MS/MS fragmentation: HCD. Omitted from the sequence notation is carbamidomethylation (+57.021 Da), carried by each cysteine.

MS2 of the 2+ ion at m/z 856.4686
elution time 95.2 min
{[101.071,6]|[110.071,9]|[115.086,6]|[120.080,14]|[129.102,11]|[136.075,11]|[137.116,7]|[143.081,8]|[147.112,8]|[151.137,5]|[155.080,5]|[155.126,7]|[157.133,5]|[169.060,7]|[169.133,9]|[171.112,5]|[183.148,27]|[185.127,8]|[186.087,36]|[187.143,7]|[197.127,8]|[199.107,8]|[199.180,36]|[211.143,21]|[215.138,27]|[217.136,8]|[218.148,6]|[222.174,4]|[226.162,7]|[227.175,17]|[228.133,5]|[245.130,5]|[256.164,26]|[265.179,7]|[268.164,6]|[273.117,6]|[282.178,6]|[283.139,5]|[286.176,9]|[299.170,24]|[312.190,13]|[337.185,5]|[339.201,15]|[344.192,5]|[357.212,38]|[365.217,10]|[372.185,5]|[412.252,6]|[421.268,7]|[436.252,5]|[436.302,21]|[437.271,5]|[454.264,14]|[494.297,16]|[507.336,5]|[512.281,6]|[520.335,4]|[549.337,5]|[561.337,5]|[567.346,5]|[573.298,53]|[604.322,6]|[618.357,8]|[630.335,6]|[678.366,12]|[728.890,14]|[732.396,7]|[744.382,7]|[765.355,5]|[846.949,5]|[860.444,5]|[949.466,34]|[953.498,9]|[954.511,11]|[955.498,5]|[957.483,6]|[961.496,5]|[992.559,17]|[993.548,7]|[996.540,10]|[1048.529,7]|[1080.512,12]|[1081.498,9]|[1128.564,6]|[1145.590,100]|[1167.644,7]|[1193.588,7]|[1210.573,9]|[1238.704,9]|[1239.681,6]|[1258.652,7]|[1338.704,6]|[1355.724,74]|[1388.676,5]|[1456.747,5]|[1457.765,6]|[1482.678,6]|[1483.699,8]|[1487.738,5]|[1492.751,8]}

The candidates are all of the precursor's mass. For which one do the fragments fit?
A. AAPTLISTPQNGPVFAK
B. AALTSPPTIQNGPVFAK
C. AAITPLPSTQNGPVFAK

Answer: C
Matched b and y ions: 11 for A, 12 for B and 18 for C.

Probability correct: 0.99
Fragment assignments: 147.112 y1, 218.148 y2, 365.217 y3, 561.337 y5, 618.357 y6, 732.396 y7, 961.496 y9, 1048.529 y10, 1145.590 y11, 573.298 y11^2+, 1355.724 y13, 678.366 y13^2+, 728.890 y14^2+, 143.081 b2, 256.164 b3, 357.212 b4, 454.264 b5, 567.346 b6, 129.102 y1-18, 1128.564 y11-17, 1338.704 y13-17, 339.201 b4-18, 436.252 b5-18, 549.337 b6-18, 115.086 a2, 268.164 internal-AIT-18, 286.176 internal-AIT, 312.190 internal-ITP, 344.192 internal-PVF, 101.071 immonium Q, 120.080 immonium F